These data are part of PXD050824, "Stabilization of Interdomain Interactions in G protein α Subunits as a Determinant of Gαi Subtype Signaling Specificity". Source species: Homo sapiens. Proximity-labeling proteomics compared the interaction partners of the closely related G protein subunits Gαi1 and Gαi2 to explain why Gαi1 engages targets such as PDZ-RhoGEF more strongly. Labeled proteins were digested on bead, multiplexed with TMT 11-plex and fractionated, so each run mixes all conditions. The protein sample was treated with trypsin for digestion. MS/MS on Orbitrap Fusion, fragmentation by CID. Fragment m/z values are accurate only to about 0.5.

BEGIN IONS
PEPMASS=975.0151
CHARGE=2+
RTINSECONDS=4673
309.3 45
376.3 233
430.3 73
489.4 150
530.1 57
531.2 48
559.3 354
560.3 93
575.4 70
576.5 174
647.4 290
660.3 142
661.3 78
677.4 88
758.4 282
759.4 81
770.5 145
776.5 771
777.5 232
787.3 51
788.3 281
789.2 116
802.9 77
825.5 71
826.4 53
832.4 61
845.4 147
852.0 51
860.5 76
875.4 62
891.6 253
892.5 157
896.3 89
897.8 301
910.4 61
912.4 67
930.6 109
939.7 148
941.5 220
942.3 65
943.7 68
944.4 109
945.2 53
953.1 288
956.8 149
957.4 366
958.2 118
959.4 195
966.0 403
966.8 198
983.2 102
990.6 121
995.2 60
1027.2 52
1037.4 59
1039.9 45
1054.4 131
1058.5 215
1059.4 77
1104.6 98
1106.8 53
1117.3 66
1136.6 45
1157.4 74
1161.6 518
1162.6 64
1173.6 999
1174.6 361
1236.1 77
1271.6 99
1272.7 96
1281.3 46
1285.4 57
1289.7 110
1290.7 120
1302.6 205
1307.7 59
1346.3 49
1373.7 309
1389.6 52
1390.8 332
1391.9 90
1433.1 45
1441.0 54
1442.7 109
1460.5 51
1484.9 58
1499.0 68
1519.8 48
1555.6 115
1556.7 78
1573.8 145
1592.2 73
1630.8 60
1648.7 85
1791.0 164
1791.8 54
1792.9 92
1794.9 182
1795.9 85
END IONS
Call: [TMT6plex]-AEETQGNVDEASLK[TMT6plex] (confidence 99%)
Theoretical neutral mass: 1948.0155 Da; Mass error: +0.1 ppm; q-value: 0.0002; Species: Homo sapiens
Ions assigned: b9 (1173.6), y5 (776.5), y9 (1161.6), precursor-H2O++ (966.0), b9 isotope (1174.6), b3 (559.3), y11 (1390.8), b11 (1373.7), y4 (647.4), y5-H2O (758.4), b5 (788.3), y6 (891.6), y1 (376.3), y5 isotope (777.5), b7-H2O (941.5), b8 (1058.5), b10 (1302.6), b7 (959.4), y3 (576.5), y6 isotope (892.5), y2 (489.4), b6 (845.4), b5-H2O (770.5), b13 (1573.8), b4 (660.3), y7 (990.6), b5 isotope (789.2), y10 (1289.7), b12-H2O (1442.7), y10-H2O (1271.6), y8 (1104.6), b3 isotope (560.3), y11 isotope (1391.9), y13 (1648.7), y5-H2O isotope (759.4), b4 isotope (661.3), b8 isotope (1059.4), b2 (430.3), y9 isotope (1162.6), y13-H2O (1630.8), y12 (1519.8)